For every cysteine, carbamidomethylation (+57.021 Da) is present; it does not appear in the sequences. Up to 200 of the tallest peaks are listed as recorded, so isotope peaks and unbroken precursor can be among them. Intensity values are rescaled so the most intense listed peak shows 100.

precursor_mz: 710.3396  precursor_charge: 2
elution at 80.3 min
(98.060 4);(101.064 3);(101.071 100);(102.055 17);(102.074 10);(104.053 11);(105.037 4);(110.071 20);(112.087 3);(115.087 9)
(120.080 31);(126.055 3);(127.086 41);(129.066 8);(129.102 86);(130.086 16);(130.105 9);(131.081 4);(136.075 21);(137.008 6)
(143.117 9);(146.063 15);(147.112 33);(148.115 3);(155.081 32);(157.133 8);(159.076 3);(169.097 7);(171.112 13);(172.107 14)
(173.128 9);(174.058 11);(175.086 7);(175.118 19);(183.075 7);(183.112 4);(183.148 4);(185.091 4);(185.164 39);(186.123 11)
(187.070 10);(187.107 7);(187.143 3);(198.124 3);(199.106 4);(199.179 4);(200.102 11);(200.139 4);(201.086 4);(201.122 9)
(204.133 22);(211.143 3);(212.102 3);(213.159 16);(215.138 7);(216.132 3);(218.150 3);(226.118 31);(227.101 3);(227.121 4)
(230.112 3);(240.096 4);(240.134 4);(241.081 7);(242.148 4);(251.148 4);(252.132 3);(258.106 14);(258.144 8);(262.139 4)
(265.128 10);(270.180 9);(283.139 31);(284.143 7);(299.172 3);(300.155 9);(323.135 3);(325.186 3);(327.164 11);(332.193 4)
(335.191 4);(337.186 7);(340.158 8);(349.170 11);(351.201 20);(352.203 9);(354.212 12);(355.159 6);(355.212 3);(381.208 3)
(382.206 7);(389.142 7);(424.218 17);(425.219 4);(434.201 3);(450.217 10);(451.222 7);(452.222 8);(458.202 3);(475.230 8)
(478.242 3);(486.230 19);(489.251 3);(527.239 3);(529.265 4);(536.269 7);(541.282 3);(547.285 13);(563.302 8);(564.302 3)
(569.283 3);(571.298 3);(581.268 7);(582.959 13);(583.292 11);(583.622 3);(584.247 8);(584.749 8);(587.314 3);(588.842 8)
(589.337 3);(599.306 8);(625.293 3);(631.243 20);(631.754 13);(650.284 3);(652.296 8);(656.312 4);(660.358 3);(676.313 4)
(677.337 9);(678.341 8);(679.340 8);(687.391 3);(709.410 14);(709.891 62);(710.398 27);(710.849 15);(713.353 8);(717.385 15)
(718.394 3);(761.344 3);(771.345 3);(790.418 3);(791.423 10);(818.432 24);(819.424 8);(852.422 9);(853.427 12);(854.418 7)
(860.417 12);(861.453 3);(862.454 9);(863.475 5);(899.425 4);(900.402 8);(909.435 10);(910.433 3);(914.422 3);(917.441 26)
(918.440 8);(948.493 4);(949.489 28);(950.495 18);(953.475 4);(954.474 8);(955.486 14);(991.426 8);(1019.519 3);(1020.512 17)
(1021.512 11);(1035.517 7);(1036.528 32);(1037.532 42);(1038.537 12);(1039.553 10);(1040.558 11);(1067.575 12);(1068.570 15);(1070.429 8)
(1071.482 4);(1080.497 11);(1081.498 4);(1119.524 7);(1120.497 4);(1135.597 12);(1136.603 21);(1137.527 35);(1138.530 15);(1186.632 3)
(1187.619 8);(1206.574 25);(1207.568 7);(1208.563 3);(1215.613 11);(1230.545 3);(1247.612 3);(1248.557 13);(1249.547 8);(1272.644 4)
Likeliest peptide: GPQGYGFNLHSDK
Estimated probability: 0.99
PTMs: none; Formula: C63H90N18O20; Share of listed intensity explained: 32%; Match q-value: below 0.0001
Peak identities:
m/z 147.112: y1+ +K
m/z 262.139: y2+ +D
m/z 349.170: y3+ +S
m/z 486.230: y4+ +H
m/z 599.306: y5+ +L
m/z 713.353: y6+ +N
m/z 860.417: y7+ +F
m/z 917.441: y8+ +G
m/z 1080.497: y9+ +Y
m/z 1137.527: y10+ +G
m/z 155.081: b2+ +GP
m/z 283.139: b3+ +Q
m/z 340.158: b4+ +G
m/z 1071.482: b10+
m/z 129.102: y1-H2O+
m/z 130.086: y1-NH3+
m/z 899.425: y8-H2O+
m/z 450.217: y8-H2O++
m/z 1119.524: y10-H2O+
m/z 1120.497: y10-NH3+
m/z 1248.557: y11-NH3+
m/z 265.128: b3-H2O+
m/z 323.135: b4-NH3+
m/z 527.239: b10-H2O++
m/z 127.086: a2+
m/z 452.222: int NLHS
m/z 101.071: imm. Q
m/z 110.071: imm. H
m/z 120.080: imm. F
m/z 136.075: imm. Y
m/z 102.074: imm. Q iso1
m/z 130.105: y1-H2O+ iso1
m/z 148.115: y1+ iso1
m/z 284.143: b3+ iso1
m/z 918.440: y8+ iso1
m/z 1081.498: y9+ iso1
m/z 1138.530: y10+ iso1

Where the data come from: The study's record names Macaca mulatta and Rattus norvegicus. Conditions of this sample: material: dorsolateral prefrontal cortex; time: 28.6 years of age; age group: aged; extract: heat-stable fraction, total lysate (unenriched). Peptides were produced with trypsin as the protease. These spectra were measured on Q Exactive.